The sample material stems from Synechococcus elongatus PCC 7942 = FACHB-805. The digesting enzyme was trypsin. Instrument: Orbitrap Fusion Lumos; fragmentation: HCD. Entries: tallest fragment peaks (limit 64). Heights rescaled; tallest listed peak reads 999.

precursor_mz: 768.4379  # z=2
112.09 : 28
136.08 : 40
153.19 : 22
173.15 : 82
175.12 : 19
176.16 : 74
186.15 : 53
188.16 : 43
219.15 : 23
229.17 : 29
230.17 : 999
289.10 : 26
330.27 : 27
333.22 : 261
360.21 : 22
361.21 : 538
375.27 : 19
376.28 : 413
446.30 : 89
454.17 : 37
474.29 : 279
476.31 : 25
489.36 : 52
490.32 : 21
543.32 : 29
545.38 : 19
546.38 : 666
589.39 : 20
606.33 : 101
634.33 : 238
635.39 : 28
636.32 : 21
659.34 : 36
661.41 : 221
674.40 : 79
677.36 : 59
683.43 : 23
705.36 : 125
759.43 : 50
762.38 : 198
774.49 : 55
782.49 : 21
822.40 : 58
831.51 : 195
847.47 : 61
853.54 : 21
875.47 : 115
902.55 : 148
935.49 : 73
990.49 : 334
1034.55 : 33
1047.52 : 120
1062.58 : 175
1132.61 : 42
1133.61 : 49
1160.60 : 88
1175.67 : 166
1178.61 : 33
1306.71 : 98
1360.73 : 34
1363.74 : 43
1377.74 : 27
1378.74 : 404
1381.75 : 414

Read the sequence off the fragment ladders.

Precursor m/z 768.4379, charge 2+, neutral mass 1534.861 Da.

From the C-terminus, the y series, with water plus one proton (19.018) as its origin:
y1 376.28: +357.26 = K(+229.16)
y2 489.36: +113.08 = L/I
y3 546.38: +57.02 = G
y4 661.41: +115.03 = D
y5 774.49: +113.08 = L/I
y6 831.51: +57.02 = G
y7 902.55: +71.04 = A
y8 1062.58: +160.03 = C(+57.02)
y9 1175.67: +113.09 = L/I
Gap between the last y ion and the whole peptide (MH+): 360.20 = M with the terminal +229.16

Take a proton (1.007) as the start and read the b series from the N-terminus:
b1 361.21: +360.20 = M with the terminal +229.16
b2 474.29: +113.08 = L/I
b3 634.33: +160.04 = C(+57.02)
b4 705.36: +71.03 = A
b5 762.38: +57.02 = G
b6 875.47: +113.09 = L/I
b7 990.49: +115.02 = D
b8 1047.52: +57.03 = G
b9 1160.60: +113.08 = L/I
MH+ - H2O - last b ion: 357.26 = K(+229.16)

Peptide matched to the spectrum: [+229.1629]-MLC[+57.0215]AGIDGIK[+229.1629], computed mass 1534.862 Da. Note that the steps do not separate L from I.

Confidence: 0.99
Peak labels:
ion	m/z
tag ion	230.17
int(C[+57.0215]AG)	289.10
a1	333.22
b1	361.21
y1	376.28
a2	446.30
b2	474.29
y2	489.36
y3	546.38
a3	606.33
b3	634.33
y4	661.41
a4	677.36
b4	705.36
precursor-H2O^2	759.43
b5	762.38
y5	774.49
y6	831.51
a6	847.47
b6	875.47
y7	902.55
b7	990.49
b8	1047.52
y8	1062.58
a9	1132.61
a9 iso1	1133.61
b9	1160.60
y9	1175.67